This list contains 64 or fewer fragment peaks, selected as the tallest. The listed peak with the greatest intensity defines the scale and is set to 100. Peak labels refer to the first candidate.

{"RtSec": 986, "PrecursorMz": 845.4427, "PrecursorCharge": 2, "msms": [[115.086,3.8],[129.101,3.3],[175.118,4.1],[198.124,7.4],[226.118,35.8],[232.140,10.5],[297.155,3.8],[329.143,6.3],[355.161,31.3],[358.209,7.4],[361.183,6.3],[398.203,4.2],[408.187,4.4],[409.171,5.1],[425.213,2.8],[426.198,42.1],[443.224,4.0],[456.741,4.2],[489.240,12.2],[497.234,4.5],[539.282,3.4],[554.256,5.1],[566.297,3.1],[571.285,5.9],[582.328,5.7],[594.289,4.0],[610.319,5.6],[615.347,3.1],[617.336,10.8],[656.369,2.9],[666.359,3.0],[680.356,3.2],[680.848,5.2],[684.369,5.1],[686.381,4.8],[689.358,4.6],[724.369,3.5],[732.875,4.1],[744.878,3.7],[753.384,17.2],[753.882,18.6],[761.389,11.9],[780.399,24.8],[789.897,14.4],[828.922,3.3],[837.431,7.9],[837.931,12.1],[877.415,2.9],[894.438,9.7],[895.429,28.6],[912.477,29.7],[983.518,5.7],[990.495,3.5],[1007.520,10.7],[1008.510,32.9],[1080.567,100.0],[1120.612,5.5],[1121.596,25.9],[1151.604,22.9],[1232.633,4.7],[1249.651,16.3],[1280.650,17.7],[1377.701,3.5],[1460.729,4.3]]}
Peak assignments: 358.209 is y4, 615.347 is y7, 686.381 is y8, 912.477 is y10, 456.741 is y10++, 983.518 is y11, 1080.567 is y12, 1151.604 is y13, 1280.650 is y14, 753.384 is y16++, 539.282 is b5, 610.319 is b6, 129.101 is y1-H2O, 744.878 is y16-NH3++, 689.358 is b7-H2O, 761.389 is b8-NH3, 582.328 is a6, 329.143 is QEA internal, 355.161 is PQE internal, 426.198 is PQEA internal, 594.289 is PQEAPA internal, 753.882 is y16++ isotope
Proposed peptide: ALPQEAPAPEASAVGGPK (99%)
Modifications: none
Molecular formula: C74H120N20O25
Precursor error: -1.5 ppm
Matched intensity: 49%
From protein: Isoform 2 of Armadillo repeat-containing protein 12 (ARMC12, Q5T9G4-2)
Position in protein: 64-81
Observed mass: 1688.871 Da
Stretches of unproven order: A1-L2, P3-Q4, P9-E10, S12-V14, G15-K18

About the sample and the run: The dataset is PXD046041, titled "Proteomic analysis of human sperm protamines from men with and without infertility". Sample species: Homo sapiens. Hypotonic sperm lysis, reduction/alkylation, HCl acid extraction and TCA precipitation of protamines; SDS-PAGE protamine 1/2 bands digested with trypsin, chymotrypsin or elastase; nanoLC C18 30 min gradient, Orbitrap Fusion Lumos data-dependent MS/MS. Proteolysis was carried out with trypsin. MS used: Orbitrap Fusion Lumos.